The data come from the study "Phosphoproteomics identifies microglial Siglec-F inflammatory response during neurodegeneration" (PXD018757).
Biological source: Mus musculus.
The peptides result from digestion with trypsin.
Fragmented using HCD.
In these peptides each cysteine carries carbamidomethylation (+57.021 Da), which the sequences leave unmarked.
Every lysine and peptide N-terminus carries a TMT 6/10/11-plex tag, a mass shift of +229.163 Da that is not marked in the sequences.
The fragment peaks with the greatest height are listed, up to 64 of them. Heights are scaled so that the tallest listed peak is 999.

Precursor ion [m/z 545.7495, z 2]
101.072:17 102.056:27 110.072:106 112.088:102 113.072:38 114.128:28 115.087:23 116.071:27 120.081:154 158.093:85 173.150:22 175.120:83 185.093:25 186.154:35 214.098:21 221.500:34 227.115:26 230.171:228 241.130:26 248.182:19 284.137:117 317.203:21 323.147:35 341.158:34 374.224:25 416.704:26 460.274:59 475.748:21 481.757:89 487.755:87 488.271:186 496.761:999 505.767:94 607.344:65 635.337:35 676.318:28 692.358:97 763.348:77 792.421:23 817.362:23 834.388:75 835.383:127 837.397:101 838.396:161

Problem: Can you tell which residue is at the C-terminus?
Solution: R = arginine.

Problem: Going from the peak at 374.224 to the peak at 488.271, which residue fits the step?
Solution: Peak-to-peak difference 114.047; matches asparagine (N), residue mass 114.043.

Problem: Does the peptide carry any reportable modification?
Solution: Yep: phosphorylation on S7.

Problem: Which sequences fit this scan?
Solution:
- SGNFGGS[+79.9663]R	99%

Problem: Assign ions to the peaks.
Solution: 112.088 = immonium R-NH3, 120.081 = immonium F, 158.093 = y1-NH3, 175.120 = y1, 230.171 = intact tag, 317.203 = b1, 374.224 = b2, 460.274 = a3, 488.271 = b3, 496.761 = precursor-H3PO4²⁺, 607.344 = a4, 635.337 = b4, 676.318 = y7-H3PO4, 692.358 = b5

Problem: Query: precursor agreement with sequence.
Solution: The calculated m/z comes out at 545.7476, for an error of +3.4 ppm.

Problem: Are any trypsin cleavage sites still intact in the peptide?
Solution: Missed sites: 0.